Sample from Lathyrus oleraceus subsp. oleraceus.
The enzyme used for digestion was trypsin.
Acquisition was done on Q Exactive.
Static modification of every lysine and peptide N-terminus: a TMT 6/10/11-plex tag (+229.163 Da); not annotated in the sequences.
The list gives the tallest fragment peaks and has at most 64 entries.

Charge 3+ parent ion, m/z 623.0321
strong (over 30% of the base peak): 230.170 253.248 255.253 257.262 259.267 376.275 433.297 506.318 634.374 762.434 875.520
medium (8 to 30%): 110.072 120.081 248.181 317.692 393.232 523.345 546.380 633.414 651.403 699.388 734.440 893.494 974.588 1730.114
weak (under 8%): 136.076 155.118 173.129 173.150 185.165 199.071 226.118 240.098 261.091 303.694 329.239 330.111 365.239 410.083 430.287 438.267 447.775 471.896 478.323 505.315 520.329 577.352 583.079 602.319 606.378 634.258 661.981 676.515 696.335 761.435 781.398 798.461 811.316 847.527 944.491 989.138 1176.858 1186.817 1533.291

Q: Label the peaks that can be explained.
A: 762.43 = b4 | 433.30 = y2 | 230.17 = cleaved tag | 634.37 = b3 | 875.52 = b5 | 506.32 = b2 | 376.28 = y1 | 393.23 = b1 | 546.38 = y3 | 633.41 = y4 | 734.44 = a4 | 974.59 = b6 | 893.49 = y6 | 136.08 = immonium Y | 261.09 = int. ME | 847.53 = a5 | 365.24 = a1 | 478.32 = a2 | 606.38 = a3

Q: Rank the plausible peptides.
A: YLQQLVMESLGK, 99%

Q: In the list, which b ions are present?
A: b1, b2, b3, b4, b5 and b6.

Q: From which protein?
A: Glucose-6-phosphate isomerase (KIW84_022096, A0A9D5BAR9, Pisum sativum), residues 388 to 399.

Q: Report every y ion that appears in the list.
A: y1, y2, y3, y4 and y6.